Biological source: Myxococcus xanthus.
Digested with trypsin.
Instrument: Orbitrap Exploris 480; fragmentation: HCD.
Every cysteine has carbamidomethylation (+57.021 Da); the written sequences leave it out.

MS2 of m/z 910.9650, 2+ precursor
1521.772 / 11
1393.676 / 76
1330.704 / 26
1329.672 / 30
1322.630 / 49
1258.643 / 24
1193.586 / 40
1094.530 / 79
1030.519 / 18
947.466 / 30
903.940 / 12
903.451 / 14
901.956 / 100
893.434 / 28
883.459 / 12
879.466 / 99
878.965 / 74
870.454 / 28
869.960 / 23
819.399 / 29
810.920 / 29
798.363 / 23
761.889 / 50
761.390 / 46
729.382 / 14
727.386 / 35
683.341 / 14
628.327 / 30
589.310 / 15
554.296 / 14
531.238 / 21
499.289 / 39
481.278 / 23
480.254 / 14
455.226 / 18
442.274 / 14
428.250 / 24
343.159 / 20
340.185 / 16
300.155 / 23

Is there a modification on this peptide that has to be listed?
Yes. On the peptide: oxidation on M12.

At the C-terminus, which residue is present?
Residue: arginine (R).

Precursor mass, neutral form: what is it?
With 1.00728 as the proton mass, (m/z − 1.00728) × 2 = 1819.915 Da.

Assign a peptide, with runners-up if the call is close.
EAVKAEVFQTEM(+15.99)GPLR
Estimated confidence: 99%

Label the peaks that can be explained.
y4	442.274
y5	589.310
y7	819.399
y8	947.466
y9	1094.530
y10	1193.586
y11	1322.630
y12	1393.676
y13	1521.772
y13++	761.390
y14++	810.920
b3	300.155
b4	428.250
b5	499.289
b6	628.327
b7	727.386
y8-CH4SO	883.459
y11-CH4SO	1258.643
y12-CH4SO	1329.672
b5-H2O	481.278
p-CH4SO++	878.965
p-H2O++	901.956
y13++ iso1	761.889
p-CH4SO++ iso1	879.466

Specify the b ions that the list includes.
b3, b4, b5, b6 and b7.

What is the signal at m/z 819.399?
Peak at m/z 819.399, assigned y7: the last 7 residues (TEMGPLR), charge 1+.

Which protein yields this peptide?
diguanylate cyclase (MXAN_3705, Q1D632), residues 637 to 652.

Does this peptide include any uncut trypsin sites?
The sequence shows 1: after K4.